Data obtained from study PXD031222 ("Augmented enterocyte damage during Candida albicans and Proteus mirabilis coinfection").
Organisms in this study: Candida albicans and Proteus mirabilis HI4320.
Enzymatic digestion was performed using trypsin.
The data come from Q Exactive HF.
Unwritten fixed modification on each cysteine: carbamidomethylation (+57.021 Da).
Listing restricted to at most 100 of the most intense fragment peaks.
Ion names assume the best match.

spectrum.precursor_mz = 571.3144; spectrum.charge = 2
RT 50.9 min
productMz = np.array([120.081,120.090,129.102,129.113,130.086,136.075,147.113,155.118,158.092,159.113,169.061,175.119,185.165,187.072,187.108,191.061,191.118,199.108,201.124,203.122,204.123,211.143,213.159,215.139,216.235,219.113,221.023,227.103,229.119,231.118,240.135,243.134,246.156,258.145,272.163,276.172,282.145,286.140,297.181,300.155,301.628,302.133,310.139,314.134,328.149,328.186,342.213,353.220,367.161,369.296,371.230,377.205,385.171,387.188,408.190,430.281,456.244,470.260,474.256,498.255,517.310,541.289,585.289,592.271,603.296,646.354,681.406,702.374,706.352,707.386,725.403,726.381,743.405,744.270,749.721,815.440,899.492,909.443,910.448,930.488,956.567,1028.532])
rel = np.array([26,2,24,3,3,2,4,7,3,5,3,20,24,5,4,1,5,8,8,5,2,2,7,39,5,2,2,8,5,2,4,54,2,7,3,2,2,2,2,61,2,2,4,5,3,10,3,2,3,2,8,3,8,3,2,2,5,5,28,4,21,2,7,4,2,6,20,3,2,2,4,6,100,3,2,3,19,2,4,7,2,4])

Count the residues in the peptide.
A total of 11 residues.

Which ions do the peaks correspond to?
129.113 [imm R], 158.092 [y1-NH3], 169.061 [int EG-H2O], 175.119 [y1], 187.072 [int EG], 199.108 [int PE-CO], 215.139 [a2], 227.103 [int PE], 243.134 [b2], 246.156 [y2], 272.163 [a3], 282.145 [b3-H2O], 286.140 [int EGV], 300.155 [b3], 314.134 [int PES], 342.213 [y3-NH3], 385.171 [int PESA], 430.281 [y4], 498.255 [int PESAL], 517.310 [y5], 646.354 [y6], 726.381 [y7-NH3], 743.405 [y7], 899.492 [y9], 1028.532 [y10]

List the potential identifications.
IEGVPESALAR
Probability: 99%
Another precursor seems to contribute: LVDIVEPTEK [z=2] - 147.113 [y1], 213.159 [b2], 328.186 [b3], 377.205 [y3], 474.256 [y4], 603.296 [y5]